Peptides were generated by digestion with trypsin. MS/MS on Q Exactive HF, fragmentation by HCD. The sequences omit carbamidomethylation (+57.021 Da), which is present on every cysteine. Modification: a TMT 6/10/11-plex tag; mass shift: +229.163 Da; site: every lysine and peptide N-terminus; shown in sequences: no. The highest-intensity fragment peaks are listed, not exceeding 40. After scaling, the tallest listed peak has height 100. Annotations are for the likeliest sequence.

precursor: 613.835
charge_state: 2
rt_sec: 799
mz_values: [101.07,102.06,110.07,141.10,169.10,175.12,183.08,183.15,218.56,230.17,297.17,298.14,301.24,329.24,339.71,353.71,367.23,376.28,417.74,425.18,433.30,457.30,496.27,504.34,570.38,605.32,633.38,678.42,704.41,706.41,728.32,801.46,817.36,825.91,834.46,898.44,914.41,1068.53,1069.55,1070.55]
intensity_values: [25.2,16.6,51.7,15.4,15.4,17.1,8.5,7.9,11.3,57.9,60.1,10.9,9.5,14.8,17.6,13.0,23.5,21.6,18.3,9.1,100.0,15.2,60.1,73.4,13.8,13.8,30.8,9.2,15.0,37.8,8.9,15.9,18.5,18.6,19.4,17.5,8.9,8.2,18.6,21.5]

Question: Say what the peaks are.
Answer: 175.12 is y1 +R, 898.44 is y7, 329.24 is b1 +V, 457.30 is b2 +Q, 570.38 is b3 +I, 301.24 is a1, 605.32 is precursor-NH3^2, 101.07 is Imm-Q, 110.07 is Imm-H, 230.17 is tag ion

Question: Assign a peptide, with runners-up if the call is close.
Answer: VQIHANCR
Conf.: good

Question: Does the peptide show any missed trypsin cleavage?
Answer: There are none.

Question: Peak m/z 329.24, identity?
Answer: The m/z 329.24 peak is b1, meaning the first residue (V), charge 1+.